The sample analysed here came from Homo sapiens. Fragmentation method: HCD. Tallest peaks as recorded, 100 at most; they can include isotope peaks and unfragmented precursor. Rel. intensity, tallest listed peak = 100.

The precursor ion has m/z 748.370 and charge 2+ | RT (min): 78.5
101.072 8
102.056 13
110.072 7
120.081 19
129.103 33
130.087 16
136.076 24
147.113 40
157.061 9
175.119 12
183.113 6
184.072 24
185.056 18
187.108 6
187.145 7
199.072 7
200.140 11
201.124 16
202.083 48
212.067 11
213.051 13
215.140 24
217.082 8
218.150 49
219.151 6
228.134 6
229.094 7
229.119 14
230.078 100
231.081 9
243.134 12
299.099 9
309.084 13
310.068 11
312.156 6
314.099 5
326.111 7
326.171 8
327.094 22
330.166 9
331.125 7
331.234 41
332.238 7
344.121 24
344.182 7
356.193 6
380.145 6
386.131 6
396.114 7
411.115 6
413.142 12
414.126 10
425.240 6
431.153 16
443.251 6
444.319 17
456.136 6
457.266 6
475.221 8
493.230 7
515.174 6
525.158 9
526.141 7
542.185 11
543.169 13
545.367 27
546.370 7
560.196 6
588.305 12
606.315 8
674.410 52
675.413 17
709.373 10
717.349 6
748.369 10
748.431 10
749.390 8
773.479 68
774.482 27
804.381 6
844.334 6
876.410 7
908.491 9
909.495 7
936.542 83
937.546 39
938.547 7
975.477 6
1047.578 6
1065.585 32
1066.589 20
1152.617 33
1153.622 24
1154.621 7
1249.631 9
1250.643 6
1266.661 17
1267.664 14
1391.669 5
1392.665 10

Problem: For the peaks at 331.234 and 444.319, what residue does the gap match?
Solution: The observed gap, 113.085, agrees with the residue mass of leucine or isoleucine (L/I), 113.084.

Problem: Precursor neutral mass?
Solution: Neutral mass = 2 × (m/z − 1.00728) = 1494.725 Da.

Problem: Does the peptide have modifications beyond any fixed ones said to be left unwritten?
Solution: No, none.

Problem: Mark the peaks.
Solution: imm(E) (102.056), y1-H2O (129.103), y1-NH3 (130.087), imm(Y) (136.076), y1 (147.113), internal-TI-CO (187.145), internal-SE-H2O (199.072), y2-H2O (200.140), y2-NH3 (201.124), a2 (202.083), b2-H2O (212.067), b2-NH3 (213.051), internal-TI (215.140), internal-SE (217.082), y2 (218.150), y2 M+1 (219.151), internal-VE (229.119), b2 (230.078), b2 M+1 (231.081), internal-VET-H2O (312.156), b3-H2O (326.111), internal-ETI-H2O (326.171), b3-NH3 (327.094), internal-VET (330.166), internal-NSE (331.125), y3 (331.234), y3 M+1 (332.238), b3 (344.121), internal-ETI (344.182), internal-SEY (380.145), b4-H2O (413.142), b4-NH3 (414.126), b4 (431.153), internal-VETI (443.251), y4 (444.319), internal-ETII (457.266), internal-YVET (493.230), b5-H2O (542.185), b5-NH3 (543.169), y5 (545.367), y5 M+1 (546.370), b5 (560.196), y6 (674.410), y6 M+1 (675.413), parent^2 (748.369), y7 (773.479), y7 M+1 (774.482), y8 (936.542), y8 M+1 (937.546), y8 M+2 (938.547), y9-H2O (1047.578), y9 (1065.585), y9 M+1 (1066.589), y10 (1152.617), y10 M+1 (1153.622), y10 M+2 (1154.621), y11-NH3 (1249.631), y11-NH3 M+1 (1250.643), y11 (1266.661), y11 M+1 (1267.664)

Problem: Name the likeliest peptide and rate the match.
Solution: NDNSEYVETIIAK (confidence 99%)

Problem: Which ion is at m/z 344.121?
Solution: The peak at m/z 344.121 is assigned to b3, which represents the first 3 residues (NDN), charge 1+.